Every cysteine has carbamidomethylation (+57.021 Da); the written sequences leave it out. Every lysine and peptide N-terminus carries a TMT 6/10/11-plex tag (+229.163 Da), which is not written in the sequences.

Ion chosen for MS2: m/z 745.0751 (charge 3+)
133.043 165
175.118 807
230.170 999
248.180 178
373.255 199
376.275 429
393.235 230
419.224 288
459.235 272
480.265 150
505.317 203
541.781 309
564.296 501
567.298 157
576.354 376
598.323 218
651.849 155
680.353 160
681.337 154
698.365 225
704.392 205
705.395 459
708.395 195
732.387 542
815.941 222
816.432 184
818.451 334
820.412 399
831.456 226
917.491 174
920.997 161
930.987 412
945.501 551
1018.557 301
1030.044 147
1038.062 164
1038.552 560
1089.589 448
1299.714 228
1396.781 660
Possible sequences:
  YSSNRPPIASLSQTEVVR - 0.99
Elemental formula: C94[13C]4H162N27[15N]O31
Monoisotopic mass: 2232.2065 Da
Bond coverage: 13 of 17
Protein: Kinesin-like protein KIF14 (KIF14, Q15058)
Species: Homo sapiens
Precursor neutral mass: 2232.203 Da
Order taken from the database: P7-I8, S12-Q13, T14-E15
Fragment ions:
y1+	175.118
intact tag	230.170
y3+	373.255
b1+	393.235
b5++	419.224
b6-NH3++	459.235
b2+	480.265
b3+	567.298
b10++	651.849
b4+	681.337
b11++	708.395
b13++	815.941
b5-NH3+	820.412
y17++	920.997
b15++	930.987
y9+	1018.557
b17++	1030.044
y10+	1089.589
y12+	1299.714
y13+	1396.781

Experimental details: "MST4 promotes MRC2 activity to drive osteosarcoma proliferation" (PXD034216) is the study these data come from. The sample originates from Homo sapiens. Conditions of this sample: strain: SaOS-2; material: osteosarcoma cells; tmt mix: MST4 overexpression and empty vector control, three replicates each. The protein sample was treated with trypsin for digestion. Setup: Orbitrap Fusion, HCD.